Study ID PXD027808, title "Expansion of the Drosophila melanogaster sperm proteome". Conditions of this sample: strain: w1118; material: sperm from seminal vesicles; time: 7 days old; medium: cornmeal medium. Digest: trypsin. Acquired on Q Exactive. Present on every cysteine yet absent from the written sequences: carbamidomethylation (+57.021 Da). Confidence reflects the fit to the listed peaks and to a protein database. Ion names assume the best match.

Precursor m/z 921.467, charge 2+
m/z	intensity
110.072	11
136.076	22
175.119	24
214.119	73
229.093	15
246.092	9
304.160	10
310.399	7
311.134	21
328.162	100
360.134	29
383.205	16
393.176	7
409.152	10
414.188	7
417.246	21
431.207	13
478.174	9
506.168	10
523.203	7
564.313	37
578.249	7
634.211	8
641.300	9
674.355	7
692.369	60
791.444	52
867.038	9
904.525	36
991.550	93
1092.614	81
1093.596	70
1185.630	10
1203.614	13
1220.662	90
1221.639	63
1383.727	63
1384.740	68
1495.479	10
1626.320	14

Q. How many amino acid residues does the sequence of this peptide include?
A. Length: 15 residues.

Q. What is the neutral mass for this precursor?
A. 1840.919 Da, which is the difference m/z − 1.00728 multiplied by 2.

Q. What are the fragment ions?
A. 136.076 (immonium Y), 175.119 (y1), 214.119 (b2), 229.093 (int(NN)), 246.092 (int(NM)), 304.160 (y2), 311.134 (b3-NH3), 328.162 (b3), 360.134 (int(NNM)), 393.176 (int(YQT)), 409.152 (int(NMY)), 417.246 (y3), 564.313 (y4), 692.369 (y5), 791.444 (y6), 904.525 (y7), 991.550 (y8), 1092.614 (y9), 1220.662 (y10), 1383.727 (y11), 1384.740 (y11 M+1)

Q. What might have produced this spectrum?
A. {"VNNMYQTSLVQFLER": "confident, 99%"}

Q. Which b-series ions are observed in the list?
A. b2 and b3.

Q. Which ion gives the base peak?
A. The annotation at m/z 328.162 is b3, which stands for the first 3 residues (VNN), charge 1+.

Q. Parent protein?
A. Male fertility factor kl3 (kl-3, A8Y5B7), residues 3799 to 3813.

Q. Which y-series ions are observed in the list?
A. y1, y2, y3, y4, y5, y6, y7, y8, y9, y10 and y11.